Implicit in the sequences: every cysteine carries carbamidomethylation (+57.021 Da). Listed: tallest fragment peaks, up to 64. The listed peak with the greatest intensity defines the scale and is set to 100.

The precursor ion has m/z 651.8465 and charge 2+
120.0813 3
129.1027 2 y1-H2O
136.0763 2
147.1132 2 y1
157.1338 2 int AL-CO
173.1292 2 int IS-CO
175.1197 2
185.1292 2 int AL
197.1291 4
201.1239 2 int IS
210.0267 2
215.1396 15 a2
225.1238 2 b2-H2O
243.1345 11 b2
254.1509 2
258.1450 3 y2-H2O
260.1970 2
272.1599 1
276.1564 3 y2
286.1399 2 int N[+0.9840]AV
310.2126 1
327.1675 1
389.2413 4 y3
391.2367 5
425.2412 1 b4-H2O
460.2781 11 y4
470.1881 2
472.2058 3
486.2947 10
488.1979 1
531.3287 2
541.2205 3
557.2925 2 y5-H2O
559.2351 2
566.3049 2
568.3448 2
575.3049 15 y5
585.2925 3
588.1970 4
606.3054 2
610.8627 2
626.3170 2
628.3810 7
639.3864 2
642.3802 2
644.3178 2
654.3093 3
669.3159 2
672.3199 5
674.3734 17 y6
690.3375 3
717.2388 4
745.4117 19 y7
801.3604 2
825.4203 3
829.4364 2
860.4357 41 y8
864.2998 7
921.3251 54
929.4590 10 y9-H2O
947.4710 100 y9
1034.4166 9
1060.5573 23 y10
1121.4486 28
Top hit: ELISN[+0.9840]AVDALEK
Conf.: 0.99
PTMs: deamidation on N5
Elemental formula: C56H95N13O22
Error: +5.4 ppm
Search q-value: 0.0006
Protein match: Heat shock protein 90, putative (BN1205_104350, B9QJS4)
Position in protein: 115-126
Measured neutral mass: 1301.678 Da
Residues whose order the peaks leave open: E1-L2

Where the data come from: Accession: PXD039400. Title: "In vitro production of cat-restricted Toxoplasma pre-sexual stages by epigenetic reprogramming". The study covers Homo sapiens and Toxoplasma gondii RH. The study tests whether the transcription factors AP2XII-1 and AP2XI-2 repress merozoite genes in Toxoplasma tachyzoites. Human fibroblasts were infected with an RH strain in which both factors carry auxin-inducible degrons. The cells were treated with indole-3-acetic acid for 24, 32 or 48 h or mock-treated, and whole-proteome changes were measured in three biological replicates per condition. Recorded for this sample: strain: RH AP2XII-1 mAID / AP2XI-2 mAID; material: infected human foreskin fibroblast cells; genotype: AP2XII-1 and AP2XI-2 conditional double knockdown (auxin-inducible degron); treatment: indole-3-acetic acid (AP2 depletion); time: 48 h; medium: DMEM with 10% fetal bovine serum. Digestion was done with trypsin. Instrument | Q Exactive HF.